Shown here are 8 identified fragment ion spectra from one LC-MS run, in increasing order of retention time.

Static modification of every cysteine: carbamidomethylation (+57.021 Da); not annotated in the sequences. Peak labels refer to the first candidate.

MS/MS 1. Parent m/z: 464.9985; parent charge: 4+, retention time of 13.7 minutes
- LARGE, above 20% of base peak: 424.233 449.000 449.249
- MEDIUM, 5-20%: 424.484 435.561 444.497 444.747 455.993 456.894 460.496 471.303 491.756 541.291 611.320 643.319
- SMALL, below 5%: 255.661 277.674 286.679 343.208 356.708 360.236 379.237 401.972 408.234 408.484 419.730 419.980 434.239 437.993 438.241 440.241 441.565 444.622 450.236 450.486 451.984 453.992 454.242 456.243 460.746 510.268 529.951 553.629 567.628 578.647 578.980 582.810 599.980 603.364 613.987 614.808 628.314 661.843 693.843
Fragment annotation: 510.268 y4, 491.756 y8++, 541.291 y9++ +V, 614.808 y10++ +M[+15.9949], 643.319 y11++ +G, 693.843 y12++ +T, 567.628 y15+++ +VSK, 343.208 b3 +RVS, 471.303 b4 +K, 286.679 b5++ +T, 438.241 b8++ +GM[+15.9949]V, 582.810 y10-CH4SO++, 611.320 y11-CH4SO++, 661.843 y12-CH4SO++, 277.674 b5-H2O++, 449.000 parent-CH4SO++++, 460.496 parent-H2O++++, 460.746 parent-NH3++++, 449.249 parent-CH4SO++++ 13C
First choice: RVSKTGM[+15.9949]VSRTQTRAY (99%)
Elemental formula: C76H133N27O25S
Error: -2.0 ppm
Protein match: Uncharacterized protein (CHLRE_06g264700v5, A8HWY0)
Position in protein: 233-248
Residues whose order the peaks leave open: V2-S3, S9-Q12, T13-Y16

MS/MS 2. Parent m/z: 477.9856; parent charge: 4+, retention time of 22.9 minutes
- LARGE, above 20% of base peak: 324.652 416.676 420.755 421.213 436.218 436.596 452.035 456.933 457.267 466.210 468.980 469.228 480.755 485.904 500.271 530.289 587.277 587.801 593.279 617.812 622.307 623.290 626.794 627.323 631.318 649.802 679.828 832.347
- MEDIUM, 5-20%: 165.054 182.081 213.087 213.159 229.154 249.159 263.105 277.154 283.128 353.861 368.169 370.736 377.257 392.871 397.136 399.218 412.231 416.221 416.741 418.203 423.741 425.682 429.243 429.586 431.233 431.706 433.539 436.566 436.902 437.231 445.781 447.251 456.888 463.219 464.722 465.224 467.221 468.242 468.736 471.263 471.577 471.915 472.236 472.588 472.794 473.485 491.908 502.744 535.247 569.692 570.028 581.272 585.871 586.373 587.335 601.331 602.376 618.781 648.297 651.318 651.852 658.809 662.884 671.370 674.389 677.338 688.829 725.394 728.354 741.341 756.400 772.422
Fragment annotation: 480.755 y8++, 530.289 y9++ +V, 353.861 y9+++, 587.801 y10++ +D, 631.318 y11++ +S, 421.213 y11+++, 688.829 y12++ +D, 491.908 y13+++ +P, 431.706 y15++++ +SY, 436.218 b4, 648.297 b6 +PD, 324.652 b6++, 368.169 b7++ +S, 425.682 b8++ +D, 593.279 b16+++, 213.159 y2-H2O, 472.236 y8-NH3++, 622.307 y11-H2O++, 679.828 y12-H2O++, 728.354 y13-H2O++, 832.347 b8-H2O, 416.676 b8-H2O++, 466.210 b9-H2O++, 473.485 parent-H2O++++
First choice: KGSYPDSDVCKNNRGVL (90%)
Elemental formula: C79H129N25O28S
Error: -1.4 ppm
Protein match: Uncharacterized protein (CHLRE_07g321400v5, A0A2K3DJ22)
Position in protein: 463-479
Residues whose order the peaks leave open: K1-G2, S3-Y4, C10-V16

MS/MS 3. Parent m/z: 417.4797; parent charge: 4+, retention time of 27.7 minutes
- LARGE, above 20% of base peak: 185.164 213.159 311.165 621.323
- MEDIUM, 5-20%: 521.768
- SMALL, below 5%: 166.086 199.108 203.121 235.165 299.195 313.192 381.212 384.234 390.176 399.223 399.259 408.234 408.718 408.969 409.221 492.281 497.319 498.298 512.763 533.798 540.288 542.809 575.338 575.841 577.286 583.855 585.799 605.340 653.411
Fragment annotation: 166.086 y1 +F, 390.176 y3 +SH, 521.768 y9++, 585.799 y10++ +Q, 384.234 b3 +VRQ, 497.319 b4 +L, 313.192 b5++ +Q, 498.298 b8++ +EKL, 575.338 b10++ +PG, 512.763 y9-H2O++, 577.286 y10-NH3++, 575.841 b10++ 13C
First choice: VRQLQEKLPGQSHF (90%)
Elemental formula: C74H119N23O21
Error: -3.2 ppm
Protein match: NADH:ubiquinone reductase (non-electrogenic) (CHLRE_19g750547v5, A0A2K3CNE3)
Position in protein: 356-369
Residues whose order the peaks leave open: V1-Q3, E6-L8, P9-G10, S12-H13

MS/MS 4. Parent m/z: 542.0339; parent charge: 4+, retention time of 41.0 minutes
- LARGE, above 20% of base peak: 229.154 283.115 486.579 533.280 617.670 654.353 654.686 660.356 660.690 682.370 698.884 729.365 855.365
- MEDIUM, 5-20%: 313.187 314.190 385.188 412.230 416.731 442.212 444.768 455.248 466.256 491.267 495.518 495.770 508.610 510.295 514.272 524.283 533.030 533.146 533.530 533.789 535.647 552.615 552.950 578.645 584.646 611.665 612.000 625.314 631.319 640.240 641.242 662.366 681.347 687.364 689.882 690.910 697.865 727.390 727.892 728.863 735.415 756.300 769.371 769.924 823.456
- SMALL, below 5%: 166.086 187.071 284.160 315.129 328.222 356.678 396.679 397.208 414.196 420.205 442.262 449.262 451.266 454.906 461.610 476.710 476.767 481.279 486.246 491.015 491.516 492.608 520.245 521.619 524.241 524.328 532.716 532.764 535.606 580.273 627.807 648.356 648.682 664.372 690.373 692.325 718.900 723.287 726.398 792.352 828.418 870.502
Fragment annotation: 397.208 y3 +KSY, 510.295 y4 +I, 625.314 y5 +D, 356.678 y6++ +S, 769.371 y7 +G, 385.188 y7++, 508.610 y14+++, 584.646 y16+++ +VE, 617.670 y17+++ +V, 660.356 y18+++ +Q, 495.518 y18++++, 187.071 b2 +DA, 315.129 b3 +Q, 414.196 b4 +V, 648.356 b12++, 698.884 b13++ +T, 466.256 b13+++, 727.390 b14++ +G, 514.272 b15+++ +S, 828.418 b16++ +D, 552.615 b16+++, 495.770 y18++++ 13C, 552.950 b16+++ 13C, 660.690 y18+++ 13C, 727.892 b14++ 13C
First choice: DAQVVEGKVRNVTGSDIKSY (99%)
Elemental formula: C92H153N27O33
Error: -2.7 ppm
Protein match: Rhodanese domain-containing protein (CHLRE_13g602650v5, A0A2K3D1A1)
Position in protein: 65-84
Residues whose order the peaks leave open: D1-A2, V5-E6, G7-V12, K18-Y20

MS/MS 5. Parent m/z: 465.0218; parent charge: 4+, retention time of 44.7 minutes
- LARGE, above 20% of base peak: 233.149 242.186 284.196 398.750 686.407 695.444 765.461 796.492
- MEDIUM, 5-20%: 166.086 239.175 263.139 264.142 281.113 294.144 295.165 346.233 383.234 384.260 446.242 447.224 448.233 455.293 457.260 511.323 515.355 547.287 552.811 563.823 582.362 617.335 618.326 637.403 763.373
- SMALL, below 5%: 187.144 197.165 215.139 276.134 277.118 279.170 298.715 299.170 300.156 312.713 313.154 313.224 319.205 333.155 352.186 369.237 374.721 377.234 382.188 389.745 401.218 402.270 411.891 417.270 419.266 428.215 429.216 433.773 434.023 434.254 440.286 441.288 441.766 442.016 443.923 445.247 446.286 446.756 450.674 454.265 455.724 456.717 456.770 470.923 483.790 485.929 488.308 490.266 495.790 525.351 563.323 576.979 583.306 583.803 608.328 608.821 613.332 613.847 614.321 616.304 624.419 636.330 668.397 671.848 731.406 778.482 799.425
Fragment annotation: 166.086 y1 +F, 495.790 y9++, 552.811 y10++ +N, 617.335 y11++ +E, 411.891 y11+++, 525.351 b5, 624.419 b6 +V, 312.713 b6++, 377.234 b7++ +E, 434.254 b8++ +N, 483.790 b9++ +V, 608.328 y11-H2O++, 608.821 y11-NH3++
First choice: GRLVVVENVRPTVSGKF (90%)
Elemental formula: C83H141N25O23
Error: -2.8 ppm
Protein match: Uncharacterized protein (CHLRE_12g529050v5, A0A2K3D4N7)
Position in protein: 238-254
Residues whose order the peaks leave open: G1-V5, R10-K16

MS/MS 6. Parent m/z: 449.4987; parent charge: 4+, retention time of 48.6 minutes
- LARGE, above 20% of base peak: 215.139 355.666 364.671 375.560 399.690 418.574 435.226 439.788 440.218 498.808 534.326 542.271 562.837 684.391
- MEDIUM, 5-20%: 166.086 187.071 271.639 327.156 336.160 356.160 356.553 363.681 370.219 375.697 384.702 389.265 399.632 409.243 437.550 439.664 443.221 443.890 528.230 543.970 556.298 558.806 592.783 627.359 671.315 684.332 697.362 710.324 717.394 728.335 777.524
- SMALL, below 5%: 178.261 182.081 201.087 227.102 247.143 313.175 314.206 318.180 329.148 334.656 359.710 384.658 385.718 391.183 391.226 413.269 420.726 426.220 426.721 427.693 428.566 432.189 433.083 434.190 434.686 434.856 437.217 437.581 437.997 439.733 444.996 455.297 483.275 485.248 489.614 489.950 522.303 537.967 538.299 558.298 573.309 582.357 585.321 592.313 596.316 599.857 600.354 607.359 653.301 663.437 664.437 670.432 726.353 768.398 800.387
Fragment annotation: 166.086 y1 +F, 329.148 y2 +Y, 485.248 y3 +R, 542.271 y4 +G, 271.639 y4++, 671.315 y5 +E, 336.160 y5++, 728.335 y6 +G, 364.671 y6++, 498.808 b9++, 534.326 b10++ +A, 356.553 b10+++, 562.837 b11++ +G, 375.560 b11+++, 627.359 b12++ +E, 418.574 b12+++, 437.581 b13+++ +G, 489.614 b14+++ +R, 543.970 b15+++ +Y, 653.301 y5-H2O, 327.156 y5-H2O++, 710.324 y6-H2O, 355.666 y6-H2O++, 356.160 y6-NH3++, 391.183 y7-H2O++, 663.437 b6-H2O, 444.996 parent-H2O++++, 187.071 internal GE, 489.950 b14+++ 13C
First choice: AVVRVRPAFAGEGRYF (90%)
Elemental formula: C83H127N25O20
Error: -1.8 ppm
Protein match: UDP-3-O-acyl-N-acetylglucosamine deacetylase (CHLRE_16g653350v5, A0A2K3CSZ9)
Position in protein: 124-139
Residues whose order the peaks leave open: A1-F9

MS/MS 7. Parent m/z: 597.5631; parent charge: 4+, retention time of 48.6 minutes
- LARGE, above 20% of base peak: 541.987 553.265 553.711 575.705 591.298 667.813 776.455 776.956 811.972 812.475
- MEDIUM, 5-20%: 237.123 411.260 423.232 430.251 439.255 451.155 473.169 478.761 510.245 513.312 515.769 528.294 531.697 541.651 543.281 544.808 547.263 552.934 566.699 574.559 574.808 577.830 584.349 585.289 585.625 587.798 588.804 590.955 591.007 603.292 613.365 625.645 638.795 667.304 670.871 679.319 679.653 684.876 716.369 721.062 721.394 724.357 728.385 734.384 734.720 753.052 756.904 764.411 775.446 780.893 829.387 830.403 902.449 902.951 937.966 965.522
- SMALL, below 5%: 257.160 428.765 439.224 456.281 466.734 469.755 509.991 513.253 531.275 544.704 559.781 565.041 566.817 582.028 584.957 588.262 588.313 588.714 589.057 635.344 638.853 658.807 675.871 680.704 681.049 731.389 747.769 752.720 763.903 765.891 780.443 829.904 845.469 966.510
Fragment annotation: 513.312 y4, 257.160 y4++, 584.349 y5 +A, 731.389 y6 +M[+15.9949], 466.734 y9++ +GGS, 510.245 y10++ +S, 559.781 y11++ +V, 716.369 y14++ +VVD, 765.891 y15++ +V, 734.384 y22+++, 478.761 b10++, 528.294 b11++ +V, 577.830 b12++ +V, 635.344 b13++ +D, 684.876 b14++ +V, 728.385 b15++ +S, 756.904 b16++ +G, 902.449 b19++ +GSM[+15.9949], 937.966 b20++ +A, 752.720 b23+++ +PRQ, 469.755 b10-H2O++, 675.871 b14-H2O++, 734.720 y22+++ 13C, 753.052 b23+++ 13C, 902.951 b19++ 13C
First choice: SVSPRSGSVVVVDVSGGSM[+15.9949]APRQL (90%)
Elemental formula: C99H171N31O35S
Error: -1.7 ppm
Residues whose order the peaks leave open: S1-V2, S3-V9, G17-S18, P21-Q23

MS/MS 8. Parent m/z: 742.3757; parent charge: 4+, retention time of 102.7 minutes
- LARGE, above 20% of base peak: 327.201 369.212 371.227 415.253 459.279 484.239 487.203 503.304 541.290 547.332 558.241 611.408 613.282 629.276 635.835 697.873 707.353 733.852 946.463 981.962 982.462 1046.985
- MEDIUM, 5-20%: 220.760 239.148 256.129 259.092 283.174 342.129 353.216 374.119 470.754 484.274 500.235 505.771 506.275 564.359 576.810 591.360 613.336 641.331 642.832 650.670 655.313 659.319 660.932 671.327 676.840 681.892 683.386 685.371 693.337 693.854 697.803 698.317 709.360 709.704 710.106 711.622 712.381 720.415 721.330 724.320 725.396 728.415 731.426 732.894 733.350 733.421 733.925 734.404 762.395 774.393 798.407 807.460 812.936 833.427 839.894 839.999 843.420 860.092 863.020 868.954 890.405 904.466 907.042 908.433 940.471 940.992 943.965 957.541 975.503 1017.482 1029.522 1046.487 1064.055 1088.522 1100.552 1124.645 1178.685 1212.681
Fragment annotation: 774.393 y8, 1017.482 y11 +GDA, 1088.522 y12 +A, 505.771 b12++, 541.290 b13++ +A, 576.810 b14++ +A, 641.331 b15++ +E, 697.873 b16++ +L, 762.395 b17++ +E, 833.427 b19++ +AA, 868.954 b20++ +A, 904.466 b21++ +A, 975.503 b23++ +AA, 709.360 b8-NH3, 506.275 b12++ 13C
First choice: AARAAEVGAAAAAAELEAAAAAAGDAGADSAQLL (90%)
Elemental formula: C123H204N38O47
Error: -0.1 ppm
Protein match: SAP domain-containing protein (CHLRE_15g635650v5, A0A0M5MUP5)
Position in protein: 677-710
Residues whose order the peaks leave open: A1-A12, G24-A26, G27-L34

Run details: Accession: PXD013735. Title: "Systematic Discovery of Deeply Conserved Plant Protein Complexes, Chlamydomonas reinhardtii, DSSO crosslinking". Sample organism: Chlamydomonas reinhardtii. Conditions of this sample: run type: fraction series; strain: UTEX 90; material: whole-cell native extract; treatment: DSSO crosslinking (0.5 mM, 1 hour); extract: size exclusion chromatography fraction of native extract; fraction: SEC fraction 10. The proteins had been digested by chymotrypsin. Spectra were recorded on Orbitrap Fusion Lumos using CID fragmentation.